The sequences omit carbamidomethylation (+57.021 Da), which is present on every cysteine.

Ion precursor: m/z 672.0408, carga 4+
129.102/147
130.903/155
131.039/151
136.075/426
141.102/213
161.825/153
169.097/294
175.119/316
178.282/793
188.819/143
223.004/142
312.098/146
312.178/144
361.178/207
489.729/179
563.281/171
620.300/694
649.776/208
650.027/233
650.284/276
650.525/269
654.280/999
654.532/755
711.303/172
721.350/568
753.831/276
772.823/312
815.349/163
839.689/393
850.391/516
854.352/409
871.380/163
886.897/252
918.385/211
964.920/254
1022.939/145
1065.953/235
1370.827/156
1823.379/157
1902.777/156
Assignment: APGGGGSASDSTYAHGNGYQETGGGHHR (0.90)
Formula: C109H157N39O42
Protein: E3 ubiquitin-protein ligase ZNRF1 (ZNRF1, Q8ND25)
Taxon: Homo sapiens
Measured neutral mass: 2684.134 Da
Order taken from the database: G3-A8, S9-D10, S11-A14, H15-G18, G24-H26
Peak labels:
  175.119 y1
  312.178 y2
  563.281 y5
  620.300 y6
  721.350 y7
  361.178 y7 2+
  850.391 y8
  489.729 y9 2+
  753.831 y14 2+
  964.920 y18 2+
  1065.953 y20 2+
  839.689 y26 3+
  654.280 y27 4+
  169.097 b2
  772.823 b18 2+
  854.352 b19 2+
  918.385 b20 2+
  649.776 b15-H2O 2+
  141.102 a2
  136.075 immonium Y
  650.284 b15-H2O 2+ 13C
  654.532 y27 4+ 13C

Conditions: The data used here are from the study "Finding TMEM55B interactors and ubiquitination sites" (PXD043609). The analysed material came from Homo sapiens. Experimental condition: strain: U2OS; material: cells; genotype: overexpression of TMEM55B-GFP; extract: GFP immunoprecipitation, gel bands. The protease here was trypsin. Fragmentation was carried out by HCD, with Orbitrap Fusion Lumos as the instrument.